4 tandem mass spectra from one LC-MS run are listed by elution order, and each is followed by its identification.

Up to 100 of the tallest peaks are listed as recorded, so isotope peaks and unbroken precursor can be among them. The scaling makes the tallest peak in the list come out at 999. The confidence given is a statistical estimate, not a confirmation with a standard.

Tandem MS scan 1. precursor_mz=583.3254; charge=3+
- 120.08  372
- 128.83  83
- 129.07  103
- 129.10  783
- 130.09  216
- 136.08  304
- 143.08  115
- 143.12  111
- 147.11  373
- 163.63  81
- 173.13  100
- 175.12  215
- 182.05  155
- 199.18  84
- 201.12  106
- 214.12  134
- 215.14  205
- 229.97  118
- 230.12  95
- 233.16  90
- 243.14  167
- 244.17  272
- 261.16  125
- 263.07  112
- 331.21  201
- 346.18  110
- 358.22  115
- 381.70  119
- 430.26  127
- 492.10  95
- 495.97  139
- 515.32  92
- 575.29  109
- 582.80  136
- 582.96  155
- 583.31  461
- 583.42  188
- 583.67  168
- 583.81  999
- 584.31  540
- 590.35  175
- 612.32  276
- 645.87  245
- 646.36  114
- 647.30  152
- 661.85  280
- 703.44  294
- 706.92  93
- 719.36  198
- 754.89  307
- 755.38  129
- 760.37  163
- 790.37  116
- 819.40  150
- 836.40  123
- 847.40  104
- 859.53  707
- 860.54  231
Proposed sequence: DM(ox)KQTVAVGVIKDVTK
Estimated confidence: probable
Formula: C75H134N20O25S
Cleavages seen: 7 of 15
Observed mass: 1746.954 Da
Peak identities: 129.10 y1-H2O | 130.09 y1-NH3 | 147.11 y1 | 263.07 b2 | 430.26 y8^2+ | 515.32 y10^2+ | 590.35 y5 | 703.44 y6 | 790.37 b7 | 859.53 y8 | 860.54 y8 M+1

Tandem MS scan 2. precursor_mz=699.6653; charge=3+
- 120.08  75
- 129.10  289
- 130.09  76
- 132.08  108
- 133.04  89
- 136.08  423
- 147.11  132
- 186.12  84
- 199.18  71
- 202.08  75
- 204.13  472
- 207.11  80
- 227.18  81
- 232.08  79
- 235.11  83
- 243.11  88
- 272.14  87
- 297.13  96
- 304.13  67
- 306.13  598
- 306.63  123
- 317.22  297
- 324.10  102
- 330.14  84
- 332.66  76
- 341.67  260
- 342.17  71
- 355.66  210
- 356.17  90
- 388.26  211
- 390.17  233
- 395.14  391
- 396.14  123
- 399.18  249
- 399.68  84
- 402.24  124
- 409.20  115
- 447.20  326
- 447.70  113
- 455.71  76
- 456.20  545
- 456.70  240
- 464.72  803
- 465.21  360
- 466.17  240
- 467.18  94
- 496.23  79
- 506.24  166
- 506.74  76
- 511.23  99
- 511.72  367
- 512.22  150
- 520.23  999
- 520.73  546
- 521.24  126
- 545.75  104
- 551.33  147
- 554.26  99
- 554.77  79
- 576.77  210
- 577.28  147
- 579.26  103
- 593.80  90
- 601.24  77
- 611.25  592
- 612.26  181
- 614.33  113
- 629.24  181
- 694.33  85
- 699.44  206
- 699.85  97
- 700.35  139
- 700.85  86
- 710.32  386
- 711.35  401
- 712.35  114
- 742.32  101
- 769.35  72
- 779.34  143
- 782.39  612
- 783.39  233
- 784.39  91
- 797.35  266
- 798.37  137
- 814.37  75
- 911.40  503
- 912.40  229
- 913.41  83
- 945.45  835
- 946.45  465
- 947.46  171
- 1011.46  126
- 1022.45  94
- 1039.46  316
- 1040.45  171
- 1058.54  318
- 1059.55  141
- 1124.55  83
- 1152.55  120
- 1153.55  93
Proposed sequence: RDHSDVSNQLYAC(cam)YAIGK
Estimated confidence: confident
Formula: C89H137N27O30S
Cleavages seen: 15 of 17
Observed mass: 2095.974 Da
Peak identities: 129.10 y1-H2O | 130.09 y1-NH3 | 133.04 immonium C(cam) | 136.08 immonium Y | 147.11 y1 | 186.12 y2-H2O | 202.08 internal SN | 204.13 y2 | 207.11 internal YA-CO | 232.08 internal AC(cam) | 235.11 internal YA | 243.11 internal NQ | 272.14 b2 | 297.13 b5-H2O^2+ | 306.13 b5^2+ | 306.63 b5^2+ M+1 | 317.22 y3 | 324.10 internal C(cam)Y | 330.14 internal SNQ | 355.66 b6^2+ | 388.26 y4 | 390.17 b7-H2O^2+ | 395.14 internal YAC(cam) | 396.14 internal YAC(cam) M+1 | 399.18 b7^2+ | 399.68 b7^2+ M+1 | 409.20 b3 | 447.20 b8-H2O^2+ | 447.70 b8-H2O^2+ M+1 | 456.20 b8^2+ | 456.70 b8^2+ M+1 | 464.72 y8-NH3^2+ | 465.21 y8-NH3^2+ M+1 | 466.17 internal AC(cam)YA | 496.23 b4 | 511.23 b9-H2O^2+ | 511.72 b9-NH3^2+ | 512.22 b9-NH3^2+ M+1 | 520.23 b9^2+ | 520.73 b9^2+ M+1 | 521.24 b9^2+ M+2 | 576.77 b10^2+ | 577.28 b10^2+ M+1 | 593.80 y10^2+ | 611.25 b5 | 612.26 b5 M+1 | 710.32 b6 | 711.35 y6 | 712.35 y6 M+1 | 779.34 b7-H2O | 782.39 y7 | 783.39 y7 M+1 | 784.39 y7 M+2 | 797.35 b7 | 911.40 b8 | 912.40 b8 M+1 | 913.41 b8 M+2 | 945.45 y8 | 946.45 y8 M+1 | 947.46 y8 M+2 | 1011.46 a9 | 1039.46 b9 | 1040.45 b9 M+1 | 1058.54 y9 | 1059.55 y9 M+1 | 1124.55 a10 | 1152.55 b10 | 1153.55 b10 M+1

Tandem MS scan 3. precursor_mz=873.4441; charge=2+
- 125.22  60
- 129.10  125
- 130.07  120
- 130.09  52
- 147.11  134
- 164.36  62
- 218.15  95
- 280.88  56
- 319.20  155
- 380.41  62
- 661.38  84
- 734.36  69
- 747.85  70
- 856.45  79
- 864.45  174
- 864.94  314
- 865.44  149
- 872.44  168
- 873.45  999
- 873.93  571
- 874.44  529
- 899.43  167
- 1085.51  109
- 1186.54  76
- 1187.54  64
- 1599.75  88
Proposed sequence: QREINEEWTQITAK
Estimated confidence: probable
Formula: C75H120N22O26
Cleavages seen: 6 of 13
Observed mass: 1744.874 Da
Peak identities: 129.10 y1-H2O | 130.09 y1-NH3 | 147.11 y1 | 218.15 y2 | 319.20 y3 | 661.38 y6 | 864.45 precursor-H2O^2+ | 864.94 precursor-NH3^2+ | 865.44 precursor-NH3^2+ M+1 | 873.45 precursor^2+ | 899.43 b7 | 1085.51 b8 | 1186.54 b9 | 1187.54 b9 M+1 | 1599.75 b13

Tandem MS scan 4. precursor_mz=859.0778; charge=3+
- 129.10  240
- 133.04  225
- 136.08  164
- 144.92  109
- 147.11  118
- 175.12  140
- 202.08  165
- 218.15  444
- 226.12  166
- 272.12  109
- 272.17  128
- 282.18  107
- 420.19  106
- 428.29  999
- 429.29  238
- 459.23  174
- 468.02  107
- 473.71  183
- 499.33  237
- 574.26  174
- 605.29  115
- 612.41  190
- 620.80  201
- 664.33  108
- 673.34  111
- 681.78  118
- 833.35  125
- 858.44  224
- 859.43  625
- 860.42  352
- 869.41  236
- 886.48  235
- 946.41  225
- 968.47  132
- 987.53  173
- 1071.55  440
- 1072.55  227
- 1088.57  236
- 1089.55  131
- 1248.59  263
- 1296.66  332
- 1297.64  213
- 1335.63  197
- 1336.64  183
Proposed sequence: YTKDM(ox)TIVSNASC(cam)TTNC(cam)LAPIAK
Estimated confidence: confident
Formula: C107H179N29O38S3
Cleavages seen: 12 of 22
Observed mass: 2574.212 Da
Peak identities: 129.10 y1-H2O | 133.04 immonium C(cam) | 136.08 immonium Y | 147.11 y1 | 202.08 internal SN | 218.15 y2 | 282.18 internal LAP | 428.29 y4 | 429.29 y4 M+1 | 499.33 y5 | 612.41 y6 | 620.80 b11^2+ | 664.33 b12^2+ | 869.41 b7 | 886.48 y8 | 968.47 b8 | 987.53 y9 | 1071.55 y10-NH3 | 1072.55 y10-NH3 M+1 | 1088.57 y10 | 1248.59 y11 | 1335.63 y12 | 1336.64 y12 M+1

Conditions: Protein cleavage by trypsin. The spectra were recorded on Q Exactive HF.